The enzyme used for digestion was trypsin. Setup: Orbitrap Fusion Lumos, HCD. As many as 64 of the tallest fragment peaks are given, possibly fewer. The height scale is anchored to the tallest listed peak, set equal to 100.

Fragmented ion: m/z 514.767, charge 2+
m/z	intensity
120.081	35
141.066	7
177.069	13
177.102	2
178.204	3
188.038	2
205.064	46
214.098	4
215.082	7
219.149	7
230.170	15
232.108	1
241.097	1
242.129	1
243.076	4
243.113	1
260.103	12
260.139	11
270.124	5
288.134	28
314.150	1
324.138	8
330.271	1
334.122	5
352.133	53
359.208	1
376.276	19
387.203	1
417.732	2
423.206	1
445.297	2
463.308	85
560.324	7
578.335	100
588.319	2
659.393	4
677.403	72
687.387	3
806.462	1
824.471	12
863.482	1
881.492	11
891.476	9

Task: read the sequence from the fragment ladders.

The neutral mass is 1027.519 Da for the 2+ precursor at m/z 514.767.

y-ion ladder, read starting at the C-terminus, from H2O plus a proton (19.018):
y1 376.276: +357.258 = K(+229.16)
y2 463.308: +87.032 = S
y3 578.335: +115.027 = D
y4 677.403: +99.068 = V
y5 824.471: +147.068 = F
y6 881.492: +57.021 = G
Intact peptide (MH+) less the final y ion: 147.03 = M(+15.99)

With a proton (1.007) as the starting point, the b ladder from the N-terminus reads:
b2 205.064: +204.057 = possibly G + M(+15.99)
b3 352.133: +147.069 = F

Peptide: M(+15.99)GFVDSK(+229.16) | calculated mass: 1027.521 Da.

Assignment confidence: almost certain, 99%
Assignments:
  120.081 F immonium
  141.066 b2-64
  177.069 a2
  205.064 b2
  230.170 tag ion
  288.134 b3-64
  324.138 a3
  334.122 b3-18
  352.133 b3
  376.276 y1
  387.203 b4-64
  445.297 y2-18
  463.308 y2
  560.324 y3-18
  578.335 y3
  659.393 y4-18
  677.403 y4
  806.462 y5-18
  824.471 y5
  863.482 y6-18
  881.492 y6